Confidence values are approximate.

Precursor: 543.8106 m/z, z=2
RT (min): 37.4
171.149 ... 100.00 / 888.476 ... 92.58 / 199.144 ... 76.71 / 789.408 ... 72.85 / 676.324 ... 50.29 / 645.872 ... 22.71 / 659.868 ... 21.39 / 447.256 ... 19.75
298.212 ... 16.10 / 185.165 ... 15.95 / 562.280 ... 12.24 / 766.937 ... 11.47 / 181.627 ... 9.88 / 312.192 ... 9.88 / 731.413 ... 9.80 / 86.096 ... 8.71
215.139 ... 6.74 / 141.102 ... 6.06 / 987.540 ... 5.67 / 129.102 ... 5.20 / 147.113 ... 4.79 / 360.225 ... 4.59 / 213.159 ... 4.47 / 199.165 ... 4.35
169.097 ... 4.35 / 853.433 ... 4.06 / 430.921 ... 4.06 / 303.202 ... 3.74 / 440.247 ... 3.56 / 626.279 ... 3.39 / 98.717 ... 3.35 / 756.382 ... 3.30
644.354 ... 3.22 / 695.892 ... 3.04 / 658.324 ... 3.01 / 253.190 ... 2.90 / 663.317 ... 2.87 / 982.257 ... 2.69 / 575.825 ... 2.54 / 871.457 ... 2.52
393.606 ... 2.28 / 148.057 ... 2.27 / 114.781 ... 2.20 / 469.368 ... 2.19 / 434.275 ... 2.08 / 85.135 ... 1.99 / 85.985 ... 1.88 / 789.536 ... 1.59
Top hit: VVVLNDSGGVK
Est. probability: 0.99
Modifications: none; Calculated monoisotopic mass: 1085.6081 Da; Error: -1.3 ppm; Cleavages seen: 9 of 10; Specificity: one end was not made by the enzyme; Order not shown by the fragments: G9-V10
Peak annotations: 86.096 L/I immonium, 129.102 y1-H2O, 147.113 y1, 171.149 a2, 185.165 int(VL-CO), 199.144 b2, 213.159 int(VL), 298.212 b3, 303.202 y3, 360.225 y4, 447.256 y5, 562.280 y6, 676.324 y7, 789.408 y8, 871.457 y9-NH3, 888.476 y9, 987.540 y10

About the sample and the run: Source species: Arabidopsis thaliana. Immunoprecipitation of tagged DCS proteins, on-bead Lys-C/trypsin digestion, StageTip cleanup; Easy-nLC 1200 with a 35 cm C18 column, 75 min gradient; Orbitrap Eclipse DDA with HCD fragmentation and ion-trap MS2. The proteins had been digested by trypsin. The fragmentation method was HCD.